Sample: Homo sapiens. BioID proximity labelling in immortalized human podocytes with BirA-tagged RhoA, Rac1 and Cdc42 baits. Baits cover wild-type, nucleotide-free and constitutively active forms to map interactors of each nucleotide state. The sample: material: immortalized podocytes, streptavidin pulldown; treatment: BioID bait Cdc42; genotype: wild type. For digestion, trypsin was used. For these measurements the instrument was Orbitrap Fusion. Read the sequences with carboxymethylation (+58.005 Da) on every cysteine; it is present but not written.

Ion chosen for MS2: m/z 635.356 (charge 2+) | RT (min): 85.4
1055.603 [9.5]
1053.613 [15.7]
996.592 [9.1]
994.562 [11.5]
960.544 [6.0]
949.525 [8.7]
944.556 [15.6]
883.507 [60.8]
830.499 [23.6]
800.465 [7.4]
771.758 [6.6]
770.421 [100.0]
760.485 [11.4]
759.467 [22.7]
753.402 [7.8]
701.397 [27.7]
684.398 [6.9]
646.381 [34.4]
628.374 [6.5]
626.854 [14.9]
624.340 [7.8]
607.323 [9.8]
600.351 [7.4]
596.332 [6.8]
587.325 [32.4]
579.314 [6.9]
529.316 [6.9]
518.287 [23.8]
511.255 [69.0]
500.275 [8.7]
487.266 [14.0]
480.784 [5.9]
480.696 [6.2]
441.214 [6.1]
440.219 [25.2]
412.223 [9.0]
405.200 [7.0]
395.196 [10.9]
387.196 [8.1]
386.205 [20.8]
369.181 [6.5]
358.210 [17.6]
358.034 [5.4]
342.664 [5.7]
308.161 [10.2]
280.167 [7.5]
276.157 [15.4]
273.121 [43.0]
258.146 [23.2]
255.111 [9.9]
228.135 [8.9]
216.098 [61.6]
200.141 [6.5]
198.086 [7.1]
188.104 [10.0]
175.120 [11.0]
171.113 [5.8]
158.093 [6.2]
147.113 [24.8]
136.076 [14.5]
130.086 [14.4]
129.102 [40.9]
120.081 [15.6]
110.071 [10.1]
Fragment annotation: y1-H2O (129.102) | y1-NH3 (130.086) | y1 (147.113) | y2-H2O (258.146) | y2 (276.157) | b3-H2O (308.161) | y3-H2O (387.196) | y3 (405.200) | a4 (412.223) | b4 (440.219) | y4-H2O (500.275) | b5 (511.255) | y4 (518.287) | y9 2+ (529.316) | b6 (624.340) | precursor-NH3 2+ (626.854) | y5-H2O (628.374) | y5 (646.381) | y6 (759.467) | y7 (830.499) | y8 (944.556) | b9 (994.562)
Leading candidate: [Gln->pyro-Glu]-QTLNAIKLEEK
Match confidence: 0.99
Lower-ranked matches: none
Modified residues: cyclisation to pyroglutamate on the N-terminus; Calculated mass: 1268.6976 Da; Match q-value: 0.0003; Protein: Eukaryotic translation initiation factor 5B (EIF5B, O60841); Location: 969-979; Species: Homo sapiens; Observed mass: 1268.697 Da